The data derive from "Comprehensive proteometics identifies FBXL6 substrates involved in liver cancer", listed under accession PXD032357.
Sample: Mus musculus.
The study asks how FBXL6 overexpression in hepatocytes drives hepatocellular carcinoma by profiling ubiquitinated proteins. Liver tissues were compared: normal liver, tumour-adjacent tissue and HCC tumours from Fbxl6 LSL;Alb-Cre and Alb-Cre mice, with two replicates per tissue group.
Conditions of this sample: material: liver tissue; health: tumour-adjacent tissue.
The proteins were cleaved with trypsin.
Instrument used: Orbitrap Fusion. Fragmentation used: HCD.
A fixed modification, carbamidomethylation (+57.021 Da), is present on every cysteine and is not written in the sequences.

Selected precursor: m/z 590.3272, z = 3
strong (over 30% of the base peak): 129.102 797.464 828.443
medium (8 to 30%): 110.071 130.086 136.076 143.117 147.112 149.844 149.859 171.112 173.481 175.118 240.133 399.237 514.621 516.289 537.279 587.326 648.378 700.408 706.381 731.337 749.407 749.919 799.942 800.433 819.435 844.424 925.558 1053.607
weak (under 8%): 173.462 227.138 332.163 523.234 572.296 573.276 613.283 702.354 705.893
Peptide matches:
1. LGTSDK(gg)QKPLALNNR - 98%
Mods: a diglycine remnant of ubiquitin on K6
Molecular formula: C74H129N25O25
Backbone bonds with an ion: 12 of 14
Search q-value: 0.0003
Explained peaks: 143.117: a2, 171.112: b2, 175.118: y1, 399.237: y7²⁺, 516.289: y4, 587.326: y5, 648.378: y10²⁺, 700.408: y6, 705.893: y11²⁺, 749.407: y12²⁺, 797.464: y7, 799.942: y13²⁺, 819.435: y14-H2O²⁺, 828.443: y14²⁺, 844.424: b7, 925.558: y8, 1053.607: y9